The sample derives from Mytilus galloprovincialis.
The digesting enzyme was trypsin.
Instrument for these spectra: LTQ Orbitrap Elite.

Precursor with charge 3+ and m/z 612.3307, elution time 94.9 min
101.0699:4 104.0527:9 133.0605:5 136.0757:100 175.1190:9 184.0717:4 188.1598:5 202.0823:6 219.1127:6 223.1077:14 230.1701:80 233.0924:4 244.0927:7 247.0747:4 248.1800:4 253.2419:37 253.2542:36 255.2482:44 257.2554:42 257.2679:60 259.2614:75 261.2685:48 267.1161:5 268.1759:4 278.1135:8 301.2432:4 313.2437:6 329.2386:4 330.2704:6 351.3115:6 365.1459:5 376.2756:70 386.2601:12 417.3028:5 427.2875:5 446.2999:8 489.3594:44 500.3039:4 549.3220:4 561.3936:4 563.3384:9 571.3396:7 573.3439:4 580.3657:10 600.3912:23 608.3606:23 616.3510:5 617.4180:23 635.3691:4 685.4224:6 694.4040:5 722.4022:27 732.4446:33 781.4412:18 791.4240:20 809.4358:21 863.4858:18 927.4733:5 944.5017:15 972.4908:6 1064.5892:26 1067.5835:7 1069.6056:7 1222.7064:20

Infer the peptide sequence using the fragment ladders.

Precursor neutral mass is 1833.970 Da (m/z 612.3307, charge state 3+).

The y ladder begins at 19.018 (water plus a proton) and is read from the C-terminus:
y1 376.2756: +357.2578 = K(+229.16)
y2 489.3594: +113.0838 = L/I
y3 617.4180: +128.0586 = Q
y4 732.4446: +115.0266 = D
y5 863.4858: +131.0412 = M
End of the y ladder to MH+: 971.49 = an unresolved gap

The b series is read from the N-terminus and starts from a proton (1.007):
b ion 608.3606: +607.3533 = an unresolved gap
b ion 722.4022: +114.0416 = N
b ion 809.4358: +87.0336 = S
b ion 972.4908: +163.0550 = Y

These singly charged ions give only part of the sequence: (607.3533 Da)NSYMDQLK[+229.1629]. Read L as L or I.

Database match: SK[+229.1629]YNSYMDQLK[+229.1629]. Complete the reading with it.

607.3533 Da is SK[+229.1629]Y, whose residues add up to 607.353.
The whole peptide comes to 1833.970 Da, against 1833.970 measured.

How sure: 99%
Assignments: {"136.0757": "immonium Y", "230.1701": "intact tag", "376.2756": "y1", "489.3594": "y2", "732.4446": "y4", "722.4022": "b4", "608.3606": "b3", "600.3912": "y3-NH3", "617.4180": "y3", "809.4358": "b5", "791.4240": "b5-H2O", "863.4858": "y5", "781.4412": "a5", "944.5017": "a6", "580.3657": "a3", "104.0527": "immonium M", "972.4908": "b6", "417.3028": "a2", "694.4040": "a4", "427.2875": "b2-H2O", "365.1459": "int. YNS", "101.0699": "immonium Q", "635.3691": "int. K[+229.1629]YN"}